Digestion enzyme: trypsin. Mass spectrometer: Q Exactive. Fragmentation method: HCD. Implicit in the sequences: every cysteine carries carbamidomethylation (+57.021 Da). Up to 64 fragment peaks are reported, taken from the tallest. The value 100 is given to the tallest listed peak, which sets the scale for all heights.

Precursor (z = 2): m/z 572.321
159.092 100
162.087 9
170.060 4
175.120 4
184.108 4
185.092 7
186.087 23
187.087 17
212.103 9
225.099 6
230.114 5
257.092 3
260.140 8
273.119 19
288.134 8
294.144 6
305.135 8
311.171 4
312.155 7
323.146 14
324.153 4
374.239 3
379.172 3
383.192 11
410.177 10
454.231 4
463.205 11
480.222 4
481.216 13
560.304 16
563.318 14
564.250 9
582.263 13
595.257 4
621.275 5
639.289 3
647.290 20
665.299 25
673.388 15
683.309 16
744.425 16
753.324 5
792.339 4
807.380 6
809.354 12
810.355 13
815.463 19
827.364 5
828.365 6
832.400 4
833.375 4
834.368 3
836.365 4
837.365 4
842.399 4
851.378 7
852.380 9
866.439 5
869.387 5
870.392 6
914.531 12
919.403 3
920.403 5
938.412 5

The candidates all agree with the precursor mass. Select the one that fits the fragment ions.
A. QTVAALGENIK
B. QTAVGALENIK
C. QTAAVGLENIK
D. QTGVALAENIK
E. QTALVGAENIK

QTVAALGENIK, option A. Matches among the b and y ions: 7 for A, 4 for B, 4 for C, 3 for D and 3 for E.

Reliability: very high, 99%
Identified fragments: {"815.463": "y8", "560.304": "y5", "744.425": "y7", "673.388": "y6", "563.318": "prec-18^2", "914.531": "y9", "383.192": "b4-17", "212.103": "b2-18", "312.155": "b3-17", "230.114": "b2", "866.439": "b9-18", "311.171": "b3-18", "454.231": "b5-17", "374.239": "y3"}